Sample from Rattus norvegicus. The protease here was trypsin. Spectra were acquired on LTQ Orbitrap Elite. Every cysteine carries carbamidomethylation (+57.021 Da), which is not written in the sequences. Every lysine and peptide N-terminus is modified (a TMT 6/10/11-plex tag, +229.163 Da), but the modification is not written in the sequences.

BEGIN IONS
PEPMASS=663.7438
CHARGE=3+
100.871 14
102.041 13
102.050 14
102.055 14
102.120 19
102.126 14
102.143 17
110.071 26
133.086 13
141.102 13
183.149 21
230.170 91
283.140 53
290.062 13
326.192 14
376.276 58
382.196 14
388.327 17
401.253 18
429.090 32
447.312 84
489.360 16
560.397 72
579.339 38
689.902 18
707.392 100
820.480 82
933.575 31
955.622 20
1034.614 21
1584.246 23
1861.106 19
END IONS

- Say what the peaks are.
  707.39 [b4+]; 230.17 [tag ion]; 447.31 [y2+]; 820.48 [b5+]; 560.40 [y3+]; 376.28 [y1+]; 283.14 [int. PAN]; 579.34 [b3+]; 933.58 [b6+]; 1034.61 [b7+]; 955.62 [y7+]

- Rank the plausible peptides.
  YSVQLLTPANLLAK
How sure: 99%
Other contenders: n/a